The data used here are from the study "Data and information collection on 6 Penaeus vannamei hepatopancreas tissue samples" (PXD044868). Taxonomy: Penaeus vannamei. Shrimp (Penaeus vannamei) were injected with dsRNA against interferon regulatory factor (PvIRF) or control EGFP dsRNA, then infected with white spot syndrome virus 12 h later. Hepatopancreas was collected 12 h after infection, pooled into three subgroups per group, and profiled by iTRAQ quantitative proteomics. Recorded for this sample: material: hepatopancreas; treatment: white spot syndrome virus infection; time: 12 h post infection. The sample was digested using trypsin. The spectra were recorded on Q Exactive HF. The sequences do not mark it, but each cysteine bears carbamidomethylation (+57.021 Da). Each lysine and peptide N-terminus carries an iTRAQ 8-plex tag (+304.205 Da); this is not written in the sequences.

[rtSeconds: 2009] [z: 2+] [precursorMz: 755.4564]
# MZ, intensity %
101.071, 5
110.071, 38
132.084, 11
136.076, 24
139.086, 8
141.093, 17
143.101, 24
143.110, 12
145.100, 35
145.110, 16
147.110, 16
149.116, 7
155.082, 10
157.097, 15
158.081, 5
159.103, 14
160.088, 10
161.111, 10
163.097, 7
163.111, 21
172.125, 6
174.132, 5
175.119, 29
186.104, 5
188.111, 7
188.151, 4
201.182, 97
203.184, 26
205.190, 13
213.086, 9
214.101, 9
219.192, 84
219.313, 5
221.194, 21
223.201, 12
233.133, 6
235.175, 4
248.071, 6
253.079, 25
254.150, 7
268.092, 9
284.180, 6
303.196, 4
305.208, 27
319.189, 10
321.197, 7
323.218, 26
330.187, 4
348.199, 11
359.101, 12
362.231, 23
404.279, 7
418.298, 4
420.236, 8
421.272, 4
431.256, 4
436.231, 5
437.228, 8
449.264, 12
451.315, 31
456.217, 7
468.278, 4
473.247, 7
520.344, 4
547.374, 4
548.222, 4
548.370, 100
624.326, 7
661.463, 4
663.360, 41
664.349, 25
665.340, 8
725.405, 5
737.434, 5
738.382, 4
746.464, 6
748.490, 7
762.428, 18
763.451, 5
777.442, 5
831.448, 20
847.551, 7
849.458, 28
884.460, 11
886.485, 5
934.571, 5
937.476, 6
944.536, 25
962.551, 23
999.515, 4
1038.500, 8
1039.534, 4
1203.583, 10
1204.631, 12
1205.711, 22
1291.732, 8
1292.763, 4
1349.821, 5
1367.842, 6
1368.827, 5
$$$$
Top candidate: GSVDVSIPK
Confidence in the match: 0.99
Elemental formula: C53[13C]14H116N16[15N]2O20; Error: -2.7 ppm; Bond coverage: 7 of 8; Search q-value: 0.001; Source protein: Synergin gamma (C7M84_002170, A0A423TRM7); Organism: Penaeus vannamei
Labelled peaks: 451.315 [y1], 548.370 [y2], 661.463 [y3], 748.490 [y4], 847.551 [y5], 362.231 [b1], 449.264 [b2], 663.360 [b4], 762.428 [b5], 849.458 [b6], 962.551 [b7], 431.256 [b2-18], 831.448 [b6-18], 944.536 [b7-18], 421.272 [a2], 520.344 [a3], 746.464 [p-18^2]